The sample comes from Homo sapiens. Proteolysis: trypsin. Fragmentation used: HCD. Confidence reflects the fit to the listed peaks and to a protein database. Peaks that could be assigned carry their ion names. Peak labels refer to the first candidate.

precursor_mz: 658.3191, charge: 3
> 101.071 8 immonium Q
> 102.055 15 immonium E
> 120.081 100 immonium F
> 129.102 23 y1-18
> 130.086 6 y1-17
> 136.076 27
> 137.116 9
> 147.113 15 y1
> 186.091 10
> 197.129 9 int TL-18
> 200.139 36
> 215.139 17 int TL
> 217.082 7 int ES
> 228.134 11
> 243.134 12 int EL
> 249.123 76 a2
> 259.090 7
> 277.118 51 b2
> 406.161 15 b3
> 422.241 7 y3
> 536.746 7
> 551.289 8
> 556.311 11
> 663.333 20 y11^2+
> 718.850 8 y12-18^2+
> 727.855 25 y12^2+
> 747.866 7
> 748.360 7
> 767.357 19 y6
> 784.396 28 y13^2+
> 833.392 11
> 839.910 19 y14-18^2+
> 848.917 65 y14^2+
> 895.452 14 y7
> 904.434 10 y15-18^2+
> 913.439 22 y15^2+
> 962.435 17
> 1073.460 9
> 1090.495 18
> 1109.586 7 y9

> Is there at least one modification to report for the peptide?
Yes, as follows: deamidation on Q2.

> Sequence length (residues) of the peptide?
Peptide length = 16 residues.

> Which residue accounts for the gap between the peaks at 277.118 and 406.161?
The gap amounts to 129.043; the matching residue is glutamate (E) at residue mass 129.043.

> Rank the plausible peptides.
FQ[Deamidated]ELESETLKSEEFQK (confidence 99%)